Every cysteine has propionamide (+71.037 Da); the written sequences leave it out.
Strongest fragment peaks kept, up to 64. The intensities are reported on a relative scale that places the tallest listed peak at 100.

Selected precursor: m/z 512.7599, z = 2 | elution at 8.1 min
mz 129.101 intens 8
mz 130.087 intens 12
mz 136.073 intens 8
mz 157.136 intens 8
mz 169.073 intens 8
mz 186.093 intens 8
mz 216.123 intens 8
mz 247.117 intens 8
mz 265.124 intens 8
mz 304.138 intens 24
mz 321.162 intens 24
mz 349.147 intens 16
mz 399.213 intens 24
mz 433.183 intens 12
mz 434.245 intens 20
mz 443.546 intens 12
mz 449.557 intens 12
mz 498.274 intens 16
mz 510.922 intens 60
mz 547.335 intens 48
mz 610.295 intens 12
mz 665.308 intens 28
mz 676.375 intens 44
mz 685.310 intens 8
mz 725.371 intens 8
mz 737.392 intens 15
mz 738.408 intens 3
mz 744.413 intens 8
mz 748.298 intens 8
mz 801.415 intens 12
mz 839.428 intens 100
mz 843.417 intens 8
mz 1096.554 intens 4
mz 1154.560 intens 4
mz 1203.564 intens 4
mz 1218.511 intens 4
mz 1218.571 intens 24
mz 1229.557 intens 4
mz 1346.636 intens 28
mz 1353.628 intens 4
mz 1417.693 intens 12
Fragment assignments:
321.162  y2
434.245  y3
547.335  y4
676.375  y5
839.428  y6
349.147  b3
130.087  y1-NH3
304.138  y2-NH3
136.073  imm Y
Assignment: ANYELLCK [0.99]
PTMs: only the fixed ones
Chemical formula: C45H73N11O14S
Theoretical neutral mass: 1023.5059 Da
Mass error: -0.7 ppm
Matched intensity: 43%
Backbone bonds with an ion: 5 of 7
Order not fixed by the main ion series: A1-N2, C7-K8

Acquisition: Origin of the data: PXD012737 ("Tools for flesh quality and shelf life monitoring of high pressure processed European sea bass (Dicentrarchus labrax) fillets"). The specimen is from Dicentrarchus labrax. Proteolysis was carried out with trypsin. Spectra from TripleTOF 5600.